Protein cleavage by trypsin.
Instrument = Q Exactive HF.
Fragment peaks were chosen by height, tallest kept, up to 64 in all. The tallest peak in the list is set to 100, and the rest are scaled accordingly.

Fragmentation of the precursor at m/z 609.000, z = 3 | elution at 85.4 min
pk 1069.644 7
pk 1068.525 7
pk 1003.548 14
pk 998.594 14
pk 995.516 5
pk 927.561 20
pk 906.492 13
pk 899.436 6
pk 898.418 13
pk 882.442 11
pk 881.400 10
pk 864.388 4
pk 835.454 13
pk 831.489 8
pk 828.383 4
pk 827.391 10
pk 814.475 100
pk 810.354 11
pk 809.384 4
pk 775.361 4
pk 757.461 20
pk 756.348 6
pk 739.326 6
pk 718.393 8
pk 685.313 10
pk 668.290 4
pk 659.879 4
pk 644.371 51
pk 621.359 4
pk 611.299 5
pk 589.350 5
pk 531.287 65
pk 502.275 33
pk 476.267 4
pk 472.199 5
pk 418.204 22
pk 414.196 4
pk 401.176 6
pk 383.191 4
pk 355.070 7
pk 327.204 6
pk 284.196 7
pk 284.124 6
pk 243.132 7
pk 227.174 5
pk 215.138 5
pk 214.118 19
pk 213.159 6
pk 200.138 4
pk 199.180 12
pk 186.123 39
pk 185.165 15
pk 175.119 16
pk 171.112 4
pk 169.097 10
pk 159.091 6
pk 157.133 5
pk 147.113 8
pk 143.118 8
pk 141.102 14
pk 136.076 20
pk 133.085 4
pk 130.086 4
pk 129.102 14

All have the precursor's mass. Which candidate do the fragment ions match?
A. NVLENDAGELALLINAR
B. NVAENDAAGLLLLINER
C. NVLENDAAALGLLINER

Final answer: C, NVLENDAAALGLLINER. How many b and y ions match? 6 for A, 8 for B and 16 for C.

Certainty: 99%
Peak identities: y1 = 175.119, y3 = 418.204, y4 = 531.287, y5 = 644.371, y6 = 757.461, y7 = 814.475, y8 = 927.561, y9 = 998.594, y10 = 1069.644, b2 = 214.118, b3 = 327.204, b6 = 685.313, b7 = 756.348, b8 = 827.391, b9 = 898.418, b11 = 1068.525, y3-NH3 = 401.176, b6-NH3 = 668.290, b7-NH3 = 739.326, b8-H2O = 809.384, b8-NH3 = 810.354, b9-NH3 = 881.400, a2 = 186.123, int. LG-CO = 143.118, int. LG = 171.112, int. LL-CO = 199.180, int. LE-CO = 215.138, int. LL = 227.174, int. LE = 243.132, int. LGL = 284.196, int. LEND = 472.199
Likely interfering peptide: LVPADVLDVFK, charge 2, m/z 608.35; its peaks: y1 = 147.113, b2 = 213.159, y5 = 621.359, y7 = 835.454, y8 = 906.492, y9 = 1003.548